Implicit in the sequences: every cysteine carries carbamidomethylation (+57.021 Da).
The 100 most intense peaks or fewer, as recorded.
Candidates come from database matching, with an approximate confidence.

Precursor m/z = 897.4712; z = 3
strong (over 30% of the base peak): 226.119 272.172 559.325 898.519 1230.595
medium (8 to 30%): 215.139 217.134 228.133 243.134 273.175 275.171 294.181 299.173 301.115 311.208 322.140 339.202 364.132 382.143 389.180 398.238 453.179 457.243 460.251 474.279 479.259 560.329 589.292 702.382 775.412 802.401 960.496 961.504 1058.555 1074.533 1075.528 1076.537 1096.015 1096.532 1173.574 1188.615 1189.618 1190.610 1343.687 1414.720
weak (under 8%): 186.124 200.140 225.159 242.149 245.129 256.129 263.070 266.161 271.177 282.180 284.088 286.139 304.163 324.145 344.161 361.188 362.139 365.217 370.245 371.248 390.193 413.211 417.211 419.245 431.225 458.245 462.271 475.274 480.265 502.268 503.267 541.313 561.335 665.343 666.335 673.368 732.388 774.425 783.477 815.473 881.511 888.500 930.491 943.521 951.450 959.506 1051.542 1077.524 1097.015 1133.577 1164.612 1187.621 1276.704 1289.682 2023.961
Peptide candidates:
- ELVHWHKPFTQVLDWTNPPFAK (possible)
- ELVHWHKPFTQVIDWTNPPFAK (possible)
The sequence fits with Ile and with Leu.
Fragment assignments, assuming the first:
| m/z | ion |
|---|---|
| 200.140 | y(2)-H2O |
| 215.139 | a(2) |
| 243.134 | b(2) |
| 365.217 | y(3) |
| 457.243 | b(7)-NH3²⁺ |
| 462.271 | y(4) |
| 479.259 | b(4) |
| 480.265 | b(4) M+1 |
| 559.325 | y(5) |
| 560.329 | y(5) M+1 |
| 561.335 | y(5) M+2 |
| 665.343 | b(5) |
| 673.368 | y(6) |
| 774.425 | y(7) |
| 802.401 | b(6) |
| 930.491 | b(7) |
| 960.496 | y(8) |
| 961.504 | y(8) M+1 |
| 1075.528 | y(9) |
| 1076.537 | y(9) M+1 |
| 1188.615 | y(10) |
Probably co-isolated: GPALYPEGITTDESQEDRIAEMIR (3+, m/z 897.76): b(3) 226.119, b(4) 339.202, y(3) 419.245, b(5) 502.268

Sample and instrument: Derived from Microbacterium sp. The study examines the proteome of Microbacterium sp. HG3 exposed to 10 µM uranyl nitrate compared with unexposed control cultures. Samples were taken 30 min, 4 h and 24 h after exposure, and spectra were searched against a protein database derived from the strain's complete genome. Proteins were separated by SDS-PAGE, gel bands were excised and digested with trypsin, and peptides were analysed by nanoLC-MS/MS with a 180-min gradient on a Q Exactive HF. Experimental condition: strain: HG3. Protein digestion was performed with trypsin. Data acquired on Q Exactive HF.